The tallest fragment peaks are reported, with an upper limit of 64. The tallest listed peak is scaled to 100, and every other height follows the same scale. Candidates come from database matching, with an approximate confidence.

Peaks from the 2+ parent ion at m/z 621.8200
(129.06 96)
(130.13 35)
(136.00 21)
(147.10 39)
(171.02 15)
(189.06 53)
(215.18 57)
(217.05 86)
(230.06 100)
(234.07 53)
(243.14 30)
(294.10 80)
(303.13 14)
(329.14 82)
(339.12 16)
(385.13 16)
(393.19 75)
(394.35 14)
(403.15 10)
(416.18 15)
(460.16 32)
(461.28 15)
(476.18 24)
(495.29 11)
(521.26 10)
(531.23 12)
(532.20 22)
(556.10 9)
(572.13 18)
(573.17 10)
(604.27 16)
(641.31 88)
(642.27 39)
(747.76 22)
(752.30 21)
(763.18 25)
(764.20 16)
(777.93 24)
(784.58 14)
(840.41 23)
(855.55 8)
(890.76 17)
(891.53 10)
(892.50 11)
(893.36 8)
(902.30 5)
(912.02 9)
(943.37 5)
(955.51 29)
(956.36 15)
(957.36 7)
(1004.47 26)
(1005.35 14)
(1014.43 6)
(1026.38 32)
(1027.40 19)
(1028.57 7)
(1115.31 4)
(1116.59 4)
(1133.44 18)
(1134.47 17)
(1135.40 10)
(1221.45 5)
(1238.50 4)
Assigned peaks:
- y1+, 147.10
- y3+, 303.13
- y4+, 416.18
- y6+, 641.31
- y8+, 840.41
- y9+, 955.51
- y10+, 1026.38
- b2+, 217.05
- b4+, 403.15
- y1-H2O+, 129.06
- b4-H2O+, 385.13
- a2+, 189.06
- y6+ isotope, 642.27
- y9+ isotope, 956.36
- y10+ isotope, 1027.40
Putative peptide: SEADAQPQLGVK (99%)
Chemical formula: C52H87N15O20
Calculated monoisotopic mass: 1241.6252 Da
Precursor mass error: +0.2 ppm
Intensity explained: 35%
Bond coverage: 7 of 11
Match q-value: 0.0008

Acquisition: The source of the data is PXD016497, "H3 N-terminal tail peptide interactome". Species: Xenopus laevis. Streptavidin beads carrying biotinylated H3.3 tail peptides incubated with interphase or mitotic egg extracts, washed, on-bead trypsin/LysC digestion, C18 StageTip desalting; RSLCnano nanoLC coupled to an Orbitrap Fusion Tribrid; Sequest HF search (Proteome Discoverer). Conditions of this sample: material: egg extract; extract: biotinylated H3.3 N-terminal tail peptide pull-down, streptavidin beads. Cleavage enzyme: trypsin. Spectra were acquired by HCD fragmentation. Expect fragment mass errors of up to 0.5 m/z.